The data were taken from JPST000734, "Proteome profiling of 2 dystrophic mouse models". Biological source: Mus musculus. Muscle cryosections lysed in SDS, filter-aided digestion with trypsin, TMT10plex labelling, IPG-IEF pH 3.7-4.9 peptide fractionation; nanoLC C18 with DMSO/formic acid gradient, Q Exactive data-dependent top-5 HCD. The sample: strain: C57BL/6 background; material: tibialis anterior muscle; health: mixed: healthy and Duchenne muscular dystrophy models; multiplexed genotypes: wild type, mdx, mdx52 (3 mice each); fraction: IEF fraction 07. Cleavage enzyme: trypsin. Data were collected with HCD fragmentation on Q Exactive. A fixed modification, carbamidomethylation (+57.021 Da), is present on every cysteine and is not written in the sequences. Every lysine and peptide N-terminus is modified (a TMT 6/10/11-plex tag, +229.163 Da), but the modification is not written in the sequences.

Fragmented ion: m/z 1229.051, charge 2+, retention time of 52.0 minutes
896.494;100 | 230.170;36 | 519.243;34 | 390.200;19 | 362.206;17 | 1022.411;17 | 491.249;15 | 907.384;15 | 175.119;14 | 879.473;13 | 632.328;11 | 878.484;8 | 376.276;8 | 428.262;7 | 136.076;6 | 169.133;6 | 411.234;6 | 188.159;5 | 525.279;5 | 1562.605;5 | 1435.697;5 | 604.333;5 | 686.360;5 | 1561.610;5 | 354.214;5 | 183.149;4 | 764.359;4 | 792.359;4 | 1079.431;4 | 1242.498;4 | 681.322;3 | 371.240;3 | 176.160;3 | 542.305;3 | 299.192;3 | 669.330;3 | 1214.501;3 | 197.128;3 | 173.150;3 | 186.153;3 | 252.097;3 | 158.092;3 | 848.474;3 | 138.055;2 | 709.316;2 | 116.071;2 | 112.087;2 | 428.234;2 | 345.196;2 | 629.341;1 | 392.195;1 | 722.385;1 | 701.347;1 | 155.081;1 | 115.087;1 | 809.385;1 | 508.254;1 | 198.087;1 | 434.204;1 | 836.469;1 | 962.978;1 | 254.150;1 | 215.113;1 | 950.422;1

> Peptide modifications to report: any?
No modifications to list.

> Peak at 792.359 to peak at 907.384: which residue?
Observed 115.025, residue mass 115.027, matched to aspartate (D).

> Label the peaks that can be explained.
896.49 is y9, 230.17 is tag ion, 519.24 is b2, 390.20 is b1, 362.21 is a1, 1022.41 is b6, 491.25 is a2, 907.38 is b5, 175.12 is y1, 879.47 is y9-NH3, 632.33 is b3, 878.48 is y9-H2O, 428.26 is y4, 136.08 is Imm-Y, 169.13 is PV-CO internal, 411.23 is y4-NH3, 525.28 is y5-NH3, 1562.61 is b11+i, 1435.70 is y14, 604.33 is a3, 686.36 is y7, 1561.61 is b11, 354.21 is y3-NH3, 764.36 is a4, 792.36 is b4, 1079.43 is b7, 1242.50 is b8, 681.32 is y13-NH3(2+), 371.24 is y3, 542.31 is y5, 669.33 is y7-NH3, 1214.50 is a8, 197.13 is PV internal, 158.09 is y1-NH3, 112.09 is Imm-R-NH3, 629.34 is y6, 155.08 is GP internal, 254.15 is GPV internal

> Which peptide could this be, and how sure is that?
CELCDDGYFGDPLGSNGPVR
Chance of being right: 0.99

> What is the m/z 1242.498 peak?
The peak at m/z 1242.498 belongs to b8, i.e. the first 8 residues (CELCDDGY), charge 1+.